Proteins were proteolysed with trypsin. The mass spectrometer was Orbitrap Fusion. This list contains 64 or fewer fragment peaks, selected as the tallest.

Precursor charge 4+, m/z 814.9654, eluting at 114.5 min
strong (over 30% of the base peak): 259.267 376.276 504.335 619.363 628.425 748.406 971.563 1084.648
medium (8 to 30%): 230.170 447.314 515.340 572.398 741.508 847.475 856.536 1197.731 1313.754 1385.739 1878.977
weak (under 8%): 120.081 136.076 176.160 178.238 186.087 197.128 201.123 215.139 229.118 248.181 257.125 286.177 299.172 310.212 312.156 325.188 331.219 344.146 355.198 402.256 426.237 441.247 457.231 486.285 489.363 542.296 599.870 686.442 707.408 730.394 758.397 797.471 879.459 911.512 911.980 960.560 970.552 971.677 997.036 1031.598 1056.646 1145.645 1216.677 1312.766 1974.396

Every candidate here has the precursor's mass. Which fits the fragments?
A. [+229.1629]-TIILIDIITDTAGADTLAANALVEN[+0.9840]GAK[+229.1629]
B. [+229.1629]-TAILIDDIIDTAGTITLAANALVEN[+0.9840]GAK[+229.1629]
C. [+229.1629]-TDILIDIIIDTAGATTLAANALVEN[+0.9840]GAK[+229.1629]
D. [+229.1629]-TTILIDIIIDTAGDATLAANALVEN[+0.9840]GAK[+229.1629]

Final answer: B, [+229.1629]-TAILIDDIIDTAGTITLAANALVEN[+0.9840]GAK[+229.1629].

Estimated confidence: almost certain
Assigned peaks:
  186.087 internal AN
  197.128 internal TI-H2O
  201.123 internal ID-CO
  215.139 internal TI
  229.118 internal ID
  230.170 tag ion
  257.125 internal AAN
  286.177 internal TLA
  299.172 internal NAL
  331.219 b1
  344.146 internal IDD
  376.276 y1
  402.256 b2
  447.314 y2
  457.231 internal LIDD
  504.335 y3
  515.340 b3
  619.363 y4
  628.425 b4
  730.394 y5-H2O
  741.508 b5
  748.406 y5
  847.475 y6
  856.536 b6
  960.560 y7
  971.563 b7
  1031.598 y8
  1056.646 a8
  1084.648 b8
  1145.645 y9
  1197.731 b9
  1216.677 y10
  1312.766 b10